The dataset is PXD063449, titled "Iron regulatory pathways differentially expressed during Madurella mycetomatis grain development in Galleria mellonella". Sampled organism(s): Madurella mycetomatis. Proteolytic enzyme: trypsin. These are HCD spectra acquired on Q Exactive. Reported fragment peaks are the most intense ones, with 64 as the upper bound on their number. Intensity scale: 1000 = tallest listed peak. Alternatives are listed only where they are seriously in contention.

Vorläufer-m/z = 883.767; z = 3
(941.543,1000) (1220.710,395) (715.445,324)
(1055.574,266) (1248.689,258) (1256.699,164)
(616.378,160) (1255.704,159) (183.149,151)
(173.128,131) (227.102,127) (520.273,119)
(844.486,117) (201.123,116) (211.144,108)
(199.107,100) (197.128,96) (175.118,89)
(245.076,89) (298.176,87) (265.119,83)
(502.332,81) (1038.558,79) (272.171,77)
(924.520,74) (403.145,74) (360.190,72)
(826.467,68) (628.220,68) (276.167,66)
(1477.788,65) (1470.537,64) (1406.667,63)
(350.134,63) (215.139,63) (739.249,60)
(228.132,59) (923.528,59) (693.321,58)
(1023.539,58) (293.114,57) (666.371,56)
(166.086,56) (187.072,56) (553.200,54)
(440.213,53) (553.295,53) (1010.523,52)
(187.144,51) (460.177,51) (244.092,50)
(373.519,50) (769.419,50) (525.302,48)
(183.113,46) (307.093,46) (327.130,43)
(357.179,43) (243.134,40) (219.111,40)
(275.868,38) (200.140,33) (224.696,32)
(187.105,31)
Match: ITYEGEGEGTDEISLNPEVNLLTR, probability 0.90
Modifications: none
Elemental formula: C113H181N29O44
Monoisotopic mass: 2648.2817 Da
Intensity explained: 65%
Bonds covered: 11 of 23
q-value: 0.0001
Protein match: Homoserine kinase (MMYC01_202245, A0A175WAF1)
Species: Madurella mycetomatis
Observed mass: 2648.279 Da
Fragment matches:
173.128,internal IS-CO
175.118,y1
183.113,internal IS-H2O
187.072,internal EG
187.144,a2
197.128,b2-H2O
199.107,internal PE-CO
200.140,internal LN-CO
201.123,internal IS
215.139,b2
227.102,internal PE
228.132,internal LN
243.134,internal EI
244.092,internal GEG
245.076,internal DE
265.119,internal TY
276.167,y2
293.114,internal YE
350.134,internal YEG
360.190,b3-H2O
403.145,internal EGTD
440.213,internal NPEV
502.332,y4
553.295,internal PEVNL
616.378,y5
693.321,b6
715.445,y6
826.467,y7-H2O
844.486,y7
923.528,y8-H2O
924.520,y8-NH3
941.543,y8
1038.558,y9-NH3
1055.574,y9
1255.704,y11
1256.699,y11 M+1